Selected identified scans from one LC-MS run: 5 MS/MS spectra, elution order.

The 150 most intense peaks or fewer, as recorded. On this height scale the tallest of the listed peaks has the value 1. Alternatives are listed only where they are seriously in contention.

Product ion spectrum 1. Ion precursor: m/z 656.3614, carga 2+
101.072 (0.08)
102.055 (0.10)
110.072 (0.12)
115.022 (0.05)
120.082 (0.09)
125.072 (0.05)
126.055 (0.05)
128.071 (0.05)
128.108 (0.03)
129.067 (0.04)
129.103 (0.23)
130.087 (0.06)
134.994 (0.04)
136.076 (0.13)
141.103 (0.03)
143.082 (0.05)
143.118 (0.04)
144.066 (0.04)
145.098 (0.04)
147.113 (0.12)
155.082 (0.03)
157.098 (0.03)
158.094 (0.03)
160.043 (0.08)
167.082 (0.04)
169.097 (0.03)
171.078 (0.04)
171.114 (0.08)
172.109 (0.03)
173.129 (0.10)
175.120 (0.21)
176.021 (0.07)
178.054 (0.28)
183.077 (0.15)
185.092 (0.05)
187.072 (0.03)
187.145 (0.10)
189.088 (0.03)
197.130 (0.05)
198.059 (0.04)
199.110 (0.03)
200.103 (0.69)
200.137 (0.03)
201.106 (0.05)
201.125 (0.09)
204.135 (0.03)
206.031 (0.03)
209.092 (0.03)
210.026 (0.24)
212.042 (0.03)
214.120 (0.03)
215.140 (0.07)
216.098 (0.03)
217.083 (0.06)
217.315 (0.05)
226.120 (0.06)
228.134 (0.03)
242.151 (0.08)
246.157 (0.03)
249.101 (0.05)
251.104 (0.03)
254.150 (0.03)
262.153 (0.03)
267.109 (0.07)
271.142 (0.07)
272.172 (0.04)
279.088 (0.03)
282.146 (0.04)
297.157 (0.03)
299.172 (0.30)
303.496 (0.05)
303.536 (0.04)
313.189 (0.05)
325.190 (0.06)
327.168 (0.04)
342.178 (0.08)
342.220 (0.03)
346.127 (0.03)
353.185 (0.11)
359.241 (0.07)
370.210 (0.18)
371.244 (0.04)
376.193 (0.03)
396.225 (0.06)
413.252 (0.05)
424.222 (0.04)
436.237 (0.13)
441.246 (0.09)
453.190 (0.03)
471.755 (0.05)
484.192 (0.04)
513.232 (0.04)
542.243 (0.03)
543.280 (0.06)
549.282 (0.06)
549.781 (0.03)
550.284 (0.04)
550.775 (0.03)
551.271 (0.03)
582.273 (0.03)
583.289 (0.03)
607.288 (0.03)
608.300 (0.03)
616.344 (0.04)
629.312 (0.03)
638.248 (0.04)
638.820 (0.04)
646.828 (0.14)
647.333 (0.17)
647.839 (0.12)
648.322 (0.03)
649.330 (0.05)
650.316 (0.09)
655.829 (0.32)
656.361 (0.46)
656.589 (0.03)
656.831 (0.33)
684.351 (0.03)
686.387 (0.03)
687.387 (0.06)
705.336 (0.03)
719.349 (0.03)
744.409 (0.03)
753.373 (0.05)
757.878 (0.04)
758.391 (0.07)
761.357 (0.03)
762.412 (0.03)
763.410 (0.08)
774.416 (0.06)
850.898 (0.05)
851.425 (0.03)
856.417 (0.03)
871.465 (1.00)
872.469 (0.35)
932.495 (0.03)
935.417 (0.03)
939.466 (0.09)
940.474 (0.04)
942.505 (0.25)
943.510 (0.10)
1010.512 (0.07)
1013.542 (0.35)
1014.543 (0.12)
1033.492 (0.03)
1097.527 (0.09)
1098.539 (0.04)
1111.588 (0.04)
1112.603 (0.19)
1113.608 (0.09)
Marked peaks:
175.120,y1 +R
246.157,y2 +A
359.241,y3 +I
616.344,y6 +AAD
687.387,y7 +A
774.416,y8 +S
871.465,y9 +P
436.237,y9(2+)
942.505,y10 +A
471.755,y10(2+)
1013.542,y11 +A
1112.603,y12 +V
200.103,b2 +AQ
299.172,b3 +V
370.210,b4 +A
441.246,b5 +A
158.094,y1-NH3
183.077,b2-NH3
282.146,b3-NH3
353.185,b4-NH3
424.222,b5-NH3
608.300,b7-NH3
172.109,a2
413.252,a5
656.361,precursor(2+)
141.103,int. AP-CO
143.082,int. AA
143.118,int. VA-CO
157.098,int. PS-CO
167.082,int. PS-H2O
169.097,int. AP
171.114,int. VA
185.092,int. PS
187.072,int. AD
214.120,int. AAA
228.134,int. QV
242.151,int. VAA
327.168,int. AAPS
513.232,int. PSAAAD
101.072,imm. Q
201.106,b2 iso1
872.469,y9 iso1
943.510,y10 iso1
1014.543,y11 iso1
1113.608,y12 iso1
Suggested sequence: AQVAAPSAAADIAR
Estimated probability: 99%
Not ruled out: none in contention
Calculated monoisotopic mass: 1310.6943 Da
Cleavages seen: 10 of 13

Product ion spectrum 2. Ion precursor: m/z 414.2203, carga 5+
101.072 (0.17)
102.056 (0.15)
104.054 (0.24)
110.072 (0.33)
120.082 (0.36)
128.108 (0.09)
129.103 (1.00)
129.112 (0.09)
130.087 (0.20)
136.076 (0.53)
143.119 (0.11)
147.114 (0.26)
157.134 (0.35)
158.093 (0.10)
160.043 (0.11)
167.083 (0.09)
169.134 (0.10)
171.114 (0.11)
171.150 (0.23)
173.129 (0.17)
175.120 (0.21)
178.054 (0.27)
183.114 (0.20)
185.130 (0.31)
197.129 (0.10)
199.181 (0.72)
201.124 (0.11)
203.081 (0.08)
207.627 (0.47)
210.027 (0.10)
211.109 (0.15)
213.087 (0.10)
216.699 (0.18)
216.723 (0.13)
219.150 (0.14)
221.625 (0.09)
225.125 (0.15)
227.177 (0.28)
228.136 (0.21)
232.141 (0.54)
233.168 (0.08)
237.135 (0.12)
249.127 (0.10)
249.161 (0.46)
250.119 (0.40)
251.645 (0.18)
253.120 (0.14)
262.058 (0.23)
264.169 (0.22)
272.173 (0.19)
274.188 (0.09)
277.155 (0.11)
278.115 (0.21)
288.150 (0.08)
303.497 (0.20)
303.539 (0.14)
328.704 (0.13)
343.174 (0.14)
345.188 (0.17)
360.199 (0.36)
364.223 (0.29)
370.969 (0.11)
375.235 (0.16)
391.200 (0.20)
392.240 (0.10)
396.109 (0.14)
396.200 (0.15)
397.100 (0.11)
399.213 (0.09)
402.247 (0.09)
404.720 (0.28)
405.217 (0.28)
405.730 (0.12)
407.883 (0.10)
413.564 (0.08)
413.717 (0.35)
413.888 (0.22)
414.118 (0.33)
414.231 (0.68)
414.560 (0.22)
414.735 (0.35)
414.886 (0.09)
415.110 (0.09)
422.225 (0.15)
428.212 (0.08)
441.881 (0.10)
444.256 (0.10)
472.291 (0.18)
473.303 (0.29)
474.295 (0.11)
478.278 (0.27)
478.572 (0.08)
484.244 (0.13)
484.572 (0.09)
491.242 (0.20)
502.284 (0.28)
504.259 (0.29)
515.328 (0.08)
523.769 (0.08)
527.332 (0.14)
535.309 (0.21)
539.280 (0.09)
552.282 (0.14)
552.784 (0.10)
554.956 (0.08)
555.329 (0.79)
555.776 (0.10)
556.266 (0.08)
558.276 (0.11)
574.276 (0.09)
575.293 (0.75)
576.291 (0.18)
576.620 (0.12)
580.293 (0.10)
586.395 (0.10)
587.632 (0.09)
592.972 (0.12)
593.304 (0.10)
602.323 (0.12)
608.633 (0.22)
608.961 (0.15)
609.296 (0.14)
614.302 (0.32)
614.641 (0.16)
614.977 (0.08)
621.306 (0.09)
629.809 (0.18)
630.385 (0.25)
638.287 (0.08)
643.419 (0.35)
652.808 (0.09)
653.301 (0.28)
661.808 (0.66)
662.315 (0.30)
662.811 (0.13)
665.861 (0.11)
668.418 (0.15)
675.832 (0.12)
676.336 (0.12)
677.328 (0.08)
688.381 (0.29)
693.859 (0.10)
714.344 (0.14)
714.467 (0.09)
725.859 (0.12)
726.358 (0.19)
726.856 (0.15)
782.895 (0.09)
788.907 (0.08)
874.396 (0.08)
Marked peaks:
175.120,y1 +R
232.141,y2 +G
360.199,y3 +Q
491.242,y4 +M
638.287,y5 +M(ox)
874.396,y7 +HV
555.776,y9(2+) +HV
661.808,y11(2+) +PD
725.859,y12(2+) +K
484.244,y12(3+)
614.302,y15(3+) +NYI
227.177,b2 +LL
665.861,b11(2+)
444.256,b11(3+)
788.907,b13(2+) +VM(ox)
158.093,y1-NH3
343.174,y3-NH3
574.276,y5-CH4SO
523.769,y9-CH4SO(2+)
629.809,y11-CH4SO(2+)
652.808,y11-H2O(2+)
653.301,y11-NH3(2+)
693.859,y12-CH4SO(2+)
364.223,b6-H2O(2+)
199.181,a2
391.200,int. LNY
101.072,imm. Q
104.054,imm. M
110.072,imm. H
129.112,imm. R
136.076,imm. Y
614.641,y15(3+) iso1
614.977,y15(3+) iso2
662.315,y11(2+) iso1
662.811,y11(2+) iso2
726.358,y12(2+) iso1
726.856,y12(2+) iso2
Suggested sequence: LLNYIKPDHVHVM(ox)MQGR
Estimated probability: 95%
Not ruled out: none in contention
Calculated monoisotopic mass: 2066.0554 Da
Cleavages seen: 11 of 16

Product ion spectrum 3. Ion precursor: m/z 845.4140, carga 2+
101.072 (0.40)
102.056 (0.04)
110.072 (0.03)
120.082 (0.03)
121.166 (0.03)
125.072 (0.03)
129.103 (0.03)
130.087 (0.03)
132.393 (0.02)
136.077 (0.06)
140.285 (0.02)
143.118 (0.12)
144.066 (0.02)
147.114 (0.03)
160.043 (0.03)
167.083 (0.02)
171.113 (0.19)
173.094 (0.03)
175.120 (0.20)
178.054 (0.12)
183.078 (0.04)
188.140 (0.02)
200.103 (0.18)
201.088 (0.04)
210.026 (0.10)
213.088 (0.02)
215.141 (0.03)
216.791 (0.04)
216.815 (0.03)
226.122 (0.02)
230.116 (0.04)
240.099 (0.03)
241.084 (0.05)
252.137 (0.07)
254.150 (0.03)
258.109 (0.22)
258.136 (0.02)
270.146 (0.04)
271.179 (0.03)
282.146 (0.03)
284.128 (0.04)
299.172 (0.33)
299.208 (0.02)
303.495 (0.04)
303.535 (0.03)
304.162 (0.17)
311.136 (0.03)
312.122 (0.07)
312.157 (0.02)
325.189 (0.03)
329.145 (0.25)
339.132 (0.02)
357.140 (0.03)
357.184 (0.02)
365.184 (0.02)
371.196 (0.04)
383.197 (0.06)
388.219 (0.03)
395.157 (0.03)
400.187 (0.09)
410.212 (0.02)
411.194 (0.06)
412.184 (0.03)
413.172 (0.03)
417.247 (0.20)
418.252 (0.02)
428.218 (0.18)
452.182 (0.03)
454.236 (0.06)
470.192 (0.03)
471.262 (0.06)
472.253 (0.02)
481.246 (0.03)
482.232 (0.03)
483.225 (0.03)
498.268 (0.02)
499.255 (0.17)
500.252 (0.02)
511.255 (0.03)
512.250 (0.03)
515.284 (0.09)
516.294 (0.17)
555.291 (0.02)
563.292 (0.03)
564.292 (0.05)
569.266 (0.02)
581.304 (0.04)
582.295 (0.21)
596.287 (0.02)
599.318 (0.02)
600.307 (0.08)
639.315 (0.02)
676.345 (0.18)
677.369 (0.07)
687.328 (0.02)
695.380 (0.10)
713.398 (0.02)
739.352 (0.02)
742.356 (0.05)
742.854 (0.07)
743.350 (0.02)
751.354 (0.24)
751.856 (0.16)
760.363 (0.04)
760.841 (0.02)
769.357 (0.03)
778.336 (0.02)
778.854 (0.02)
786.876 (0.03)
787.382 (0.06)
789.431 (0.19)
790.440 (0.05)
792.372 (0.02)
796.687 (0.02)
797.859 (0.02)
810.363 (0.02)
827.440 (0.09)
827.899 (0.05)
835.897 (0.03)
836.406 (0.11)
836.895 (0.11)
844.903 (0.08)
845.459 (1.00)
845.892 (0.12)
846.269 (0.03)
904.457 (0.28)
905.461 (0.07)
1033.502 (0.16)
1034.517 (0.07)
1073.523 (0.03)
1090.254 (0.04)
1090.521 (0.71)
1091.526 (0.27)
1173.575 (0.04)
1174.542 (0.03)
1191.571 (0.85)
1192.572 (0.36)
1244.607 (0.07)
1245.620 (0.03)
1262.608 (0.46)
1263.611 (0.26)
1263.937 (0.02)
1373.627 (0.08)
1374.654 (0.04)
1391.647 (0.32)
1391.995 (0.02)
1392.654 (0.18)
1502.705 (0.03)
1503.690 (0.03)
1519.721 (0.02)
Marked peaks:
175.120,y1 +R
304.162,y2 +E
417.247,y3 +I
676.345,y5 +C(cam)V
789.431,y6 +L
904.457,y7 +D
1033.502,y8 +E
1090.521,y9 +G
1191.571,y10 +T
596.287,y10(2+)
1262.608,y11 +A
1391.647,y12 +E
1519.721,y13 +Q
760.363,y13(2+)
171.113,b2 +VA
299.172,b3 +Q
428.218,b4 +E
499.255,b5 +A
600.307,b6 +T
1174.542,y10-NH3
1244.607,y11-H2O
687.328,y12-H2O(2+)
751.354,y13-H2O(2+)
786.876,y14-H2O(2+)
282.146,b3-NH3
481.246,b5-H2O
582.295,b6-H2O
639.315,b7-H2O
143.118,a2
271.179,a3
836.406,precursor-H2O(2+)
836.895,precursor-NH3(2+)
173.094,int. AT
183.078,int. EA-H2O
200.103,int. AQ
201.088,int. EA
230.116,int. ATG
240.099,int. QE-H2O
258.109,int. QE
311.136,int. AQE-H2O
329.145,int. AQE
400.187,int. AQEA
101.072,imm. Q
102.056,imm. E
418.252,y3 iso1
751.856,y13-H2O(2+) iso1
790.440,y6 iso1
905.461,y7 iso1
1091.526,y9 iso1
1192.572,y10 iso1
1245.620,y11-H2O iso1
1263.611,y11 iso1
1392.654,y12 iso1
Suggested sequence: VAQEATGEDLC(cam)VIER
Estimated probability: 99%
Not ruled out: none in contention
Calculated monoisotopic mass: 1688.8039 Da
Cleavages seen: 12 of 14

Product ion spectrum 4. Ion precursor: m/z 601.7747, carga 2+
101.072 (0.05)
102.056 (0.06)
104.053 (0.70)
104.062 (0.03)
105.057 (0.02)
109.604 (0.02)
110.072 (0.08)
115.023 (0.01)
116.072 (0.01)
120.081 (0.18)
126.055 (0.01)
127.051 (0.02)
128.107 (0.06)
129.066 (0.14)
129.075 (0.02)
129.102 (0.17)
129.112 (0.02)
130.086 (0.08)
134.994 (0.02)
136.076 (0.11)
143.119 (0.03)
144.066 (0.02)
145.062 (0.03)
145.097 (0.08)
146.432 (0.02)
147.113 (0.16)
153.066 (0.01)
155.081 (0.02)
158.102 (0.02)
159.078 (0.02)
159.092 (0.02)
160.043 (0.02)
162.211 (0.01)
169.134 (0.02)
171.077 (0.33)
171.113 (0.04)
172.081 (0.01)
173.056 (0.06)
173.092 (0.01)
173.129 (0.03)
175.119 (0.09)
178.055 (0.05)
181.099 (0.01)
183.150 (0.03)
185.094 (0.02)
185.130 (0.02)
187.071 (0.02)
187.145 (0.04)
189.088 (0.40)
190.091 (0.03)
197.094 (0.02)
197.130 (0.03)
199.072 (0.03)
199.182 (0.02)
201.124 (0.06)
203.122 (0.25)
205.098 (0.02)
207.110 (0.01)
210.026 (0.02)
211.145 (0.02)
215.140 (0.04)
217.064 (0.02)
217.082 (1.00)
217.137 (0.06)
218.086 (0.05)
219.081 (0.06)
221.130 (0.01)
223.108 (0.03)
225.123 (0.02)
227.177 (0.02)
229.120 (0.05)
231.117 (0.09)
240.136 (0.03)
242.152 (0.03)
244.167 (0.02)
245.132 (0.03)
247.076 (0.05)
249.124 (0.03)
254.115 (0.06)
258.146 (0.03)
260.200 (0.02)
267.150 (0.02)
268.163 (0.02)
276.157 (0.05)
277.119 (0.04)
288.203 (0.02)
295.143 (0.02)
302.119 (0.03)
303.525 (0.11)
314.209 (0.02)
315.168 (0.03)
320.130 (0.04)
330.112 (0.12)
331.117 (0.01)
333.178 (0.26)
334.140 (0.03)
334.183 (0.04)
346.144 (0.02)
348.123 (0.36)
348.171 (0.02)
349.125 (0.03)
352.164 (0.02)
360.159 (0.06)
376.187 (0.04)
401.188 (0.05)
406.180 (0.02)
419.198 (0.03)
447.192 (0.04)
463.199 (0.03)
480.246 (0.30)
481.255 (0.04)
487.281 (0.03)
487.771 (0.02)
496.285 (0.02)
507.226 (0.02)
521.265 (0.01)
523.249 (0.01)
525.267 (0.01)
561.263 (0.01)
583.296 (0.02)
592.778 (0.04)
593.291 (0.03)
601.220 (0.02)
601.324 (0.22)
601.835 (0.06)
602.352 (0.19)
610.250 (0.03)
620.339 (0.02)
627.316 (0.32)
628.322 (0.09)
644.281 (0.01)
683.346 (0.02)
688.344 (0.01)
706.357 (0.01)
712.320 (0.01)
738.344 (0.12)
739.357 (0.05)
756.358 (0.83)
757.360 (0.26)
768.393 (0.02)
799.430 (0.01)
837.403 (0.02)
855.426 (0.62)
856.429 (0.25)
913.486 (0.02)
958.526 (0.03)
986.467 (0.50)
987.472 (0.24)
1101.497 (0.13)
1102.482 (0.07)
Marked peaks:
147.113,y1 +K
276.157,y2 +E
333.178,y3 +G
480.246,y4 +F
627.316,y5 +F
756.358,y6 +E
855.426,y7 +V
986.467,y8 +M
1101.497,y9 +D
217.082,b2 +TD
348.123,b3 +M
447.192,b4 +V
129.102,y1-H2O
130.086,y1-NH3
258.146,y2-H2O
315.168,y3-H2O
738.344,y6-H2O
199.072,b2-H2O
330.112,b3-H2O
189.088,a2
320.130,a3
419.198,a4
159.078,int. GE-CO
187.071,int. GE
201.124,int. VE-CO
203.122,int. MV-CO
205.098,int. FG
219.081,int. DM-CO
229.120,int. VE
231.117,int. MV
247.076,int. DM
249.124,int. EF-CO
267.150,int. FF-CO
277.119,int. EF
295.143,int. FF
334.140,int. FGE
346.144,int. DMV
352.164,int. FFG
360.159,int. MVE
376.187,int. VEF
507.226,int. MVEF
102.056,imm. E
104.053,imm. M
120.081,imm. F
105.057,imm. M iso1
190.091,a2 iso1
218.086,b2 iso1
331.117,b3-H2O iso1
334.183,y3 iso1
349.125,b3 iso1
628.322,y5 iso1
757.360,y6 iso1
856.429,y7 iso1
987.472,y8 iso1
Suggested sequence: TDMVEFFGEK
Estimated probability: 99%
Not ruled out: none in contention
Calculated monoisotopic mass: 1201.5325 Da
Cleavages seen: 9 of 9

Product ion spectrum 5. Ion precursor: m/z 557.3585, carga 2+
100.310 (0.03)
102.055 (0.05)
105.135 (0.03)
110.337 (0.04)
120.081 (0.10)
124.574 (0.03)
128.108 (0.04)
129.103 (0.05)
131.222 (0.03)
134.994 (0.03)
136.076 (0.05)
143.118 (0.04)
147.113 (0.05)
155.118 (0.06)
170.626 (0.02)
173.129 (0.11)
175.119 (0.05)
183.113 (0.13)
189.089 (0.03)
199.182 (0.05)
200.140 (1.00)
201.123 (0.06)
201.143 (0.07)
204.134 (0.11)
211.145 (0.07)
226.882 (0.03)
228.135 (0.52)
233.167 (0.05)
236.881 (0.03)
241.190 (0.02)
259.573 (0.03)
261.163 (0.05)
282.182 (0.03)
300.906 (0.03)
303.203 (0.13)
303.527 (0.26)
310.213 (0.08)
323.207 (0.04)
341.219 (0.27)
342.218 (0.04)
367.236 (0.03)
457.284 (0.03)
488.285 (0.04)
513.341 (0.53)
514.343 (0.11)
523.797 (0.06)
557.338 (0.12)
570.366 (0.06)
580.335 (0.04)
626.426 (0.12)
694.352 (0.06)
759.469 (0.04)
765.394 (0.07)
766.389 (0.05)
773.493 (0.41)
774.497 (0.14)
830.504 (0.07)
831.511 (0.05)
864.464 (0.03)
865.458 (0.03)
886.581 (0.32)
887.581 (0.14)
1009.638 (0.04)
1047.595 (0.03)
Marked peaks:
147.113,y1 +K
204.134,y2 +G
303.203,y3 +V
513.341,y5 +PL
626.426,y6 +I
773.493,y7 +F
886.581,y8 +I
228.135,b2 +NL
341.219,b3 +I
488.285,b4 +F
129.103,y1-H2O
323.207,b3-H2O
200.140,a2
211.145,int. IP
310.213,int. PLV
367.236,int. PLVG
120.081,imm. F
201.143,a2 iso1
342.218,b3 iso1
514.343,y5 iso1
774.497,y7 iso1
887.581,y8 iso1
Suggested sequence: NLIFIPLVGK
Estimated probability: 99%
Not ruled out: none in contention
Calculated monoisotopic mass: 1112.6958 Da
Cleavages seen: 7 of 9

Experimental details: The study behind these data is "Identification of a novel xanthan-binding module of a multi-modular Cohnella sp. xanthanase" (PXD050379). Sample: Cohnella sp. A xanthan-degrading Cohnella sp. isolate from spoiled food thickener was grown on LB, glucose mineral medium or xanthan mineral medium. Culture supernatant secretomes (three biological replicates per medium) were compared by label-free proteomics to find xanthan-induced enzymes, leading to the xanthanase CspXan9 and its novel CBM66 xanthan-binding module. Sample conditions: strain: 56 VKM B-36720; genome: JAZDQE000000000; material: culture supernatant (secretome); extract: in-gel tryptic digest. Cleavage enzyme: trypsin. MS2 spectra: HCD, acquired on Q Exactive HF.